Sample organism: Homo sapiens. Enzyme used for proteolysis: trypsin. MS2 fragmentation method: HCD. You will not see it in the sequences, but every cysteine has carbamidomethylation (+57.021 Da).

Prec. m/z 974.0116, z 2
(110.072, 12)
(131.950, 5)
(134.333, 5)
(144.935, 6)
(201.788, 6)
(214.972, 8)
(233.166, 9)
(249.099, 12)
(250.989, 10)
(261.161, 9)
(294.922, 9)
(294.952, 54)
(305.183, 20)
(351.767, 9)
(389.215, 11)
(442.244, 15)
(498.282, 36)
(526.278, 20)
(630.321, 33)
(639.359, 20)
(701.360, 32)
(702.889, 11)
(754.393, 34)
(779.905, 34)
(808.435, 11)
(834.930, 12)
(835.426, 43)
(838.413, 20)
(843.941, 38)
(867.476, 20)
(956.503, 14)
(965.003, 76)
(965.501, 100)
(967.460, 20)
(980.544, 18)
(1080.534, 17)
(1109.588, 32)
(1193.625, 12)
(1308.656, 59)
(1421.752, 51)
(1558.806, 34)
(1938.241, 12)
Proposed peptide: FIQHLDLIEHASTHTGK - 99%
Elemental formula: C87H135N25O26 | Monoisotopic mass: 1946.0010 Da | Precursor error: +3.9 ppm | Explained intensity: 83% | Protein's organism: Homo sapiens | Precursor neutral mass: 1946.009 Da
Fragment matches:
- 305.18: y3
- 442.24: y4
- 630.32: y6
- 701.36: y7
- 838.41: y8
- 967.46: y9
- 1080.53: y10
- 1193.63: y11
- 1308.66: y12
- 1421.75: y13
- 1558.81: y14
- 779.91: y14 2+
- 843.94: y15 2+
- 261.16: b2
- 389.22: b3
- 526.28: b4
- 639.36: b5
- 754.39: b6
- 867.48: b7
- 980.54: b8
- 1109.59: b9
- 834.93: y15-H2O 2+
- 835.43: y15-NH3 2+
- 233.17: a2
- 498.28: a4
- 965.00: precursor-H2O 2+
- 965.50: precursor-NH3 2+
- 110.07: imm(H)